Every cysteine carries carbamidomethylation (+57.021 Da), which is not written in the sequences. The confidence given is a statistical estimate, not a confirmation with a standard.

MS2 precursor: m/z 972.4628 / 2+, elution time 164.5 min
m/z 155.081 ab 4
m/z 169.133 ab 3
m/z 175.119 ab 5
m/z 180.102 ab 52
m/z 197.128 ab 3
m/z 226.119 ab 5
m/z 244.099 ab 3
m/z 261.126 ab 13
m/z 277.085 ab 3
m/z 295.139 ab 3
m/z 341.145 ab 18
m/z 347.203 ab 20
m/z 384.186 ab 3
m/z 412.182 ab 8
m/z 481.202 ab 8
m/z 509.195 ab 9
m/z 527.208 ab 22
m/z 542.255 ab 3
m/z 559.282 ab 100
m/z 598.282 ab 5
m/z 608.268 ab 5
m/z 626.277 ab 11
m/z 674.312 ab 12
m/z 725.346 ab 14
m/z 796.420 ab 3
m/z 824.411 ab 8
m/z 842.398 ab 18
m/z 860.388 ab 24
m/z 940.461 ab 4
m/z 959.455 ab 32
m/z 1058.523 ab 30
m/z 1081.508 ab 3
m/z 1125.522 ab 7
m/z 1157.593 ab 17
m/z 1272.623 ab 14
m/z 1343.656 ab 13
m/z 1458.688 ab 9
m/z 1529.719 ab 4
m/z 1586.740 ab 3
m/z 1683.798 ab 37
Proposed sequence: IM(ox)PGADADVVVWDPDATR 99%
PTMs: oxidation on M2
Elemental formula: C84H130N22O29S
Matched intensity: 75%
Protein match: Collapsin response mediator protein 5.2 (dpysl5b, Q52PJ8)
Taxon: Danio rerio
Precursor neutral mass: 1942.911 Da
Interpreted peaks: {"int(PG)": 155.081, "y1": 175.119, "b2-CH4SO": 197.128, "int(PGA)": 226.119, "b2": 261.126, "int(PGAD)": 341.145, "y3": 347.203, "int(PGADA)": 412.182, "int(PGADAD)": 527.208, "y5-NH3": 542.255, "y5": 559.282, "y6": 674.312, "y16^2+": 842.398, "y7": 860.388, "prec-CH4SO^2+": 940.461, "y8": 959.455, "y9": 1058.523, "y10": 1157.593, "y11": 1272.623, "y12": 1343.656, "y13": 1458.688, "y14": 1529.719, "y15": 1586.740, "y16": 1683.798}

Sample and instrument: Organism: Danio rerio. TCA precipitation, PreOmics iST tryptic digestion, C18 nanoLC (180 min gradient), Q Exactive Plus DDA top10 positive mode, label-free spectral counts. Experimental condition: material: whole brain homogenate. The peptides result from digestion with trypsin.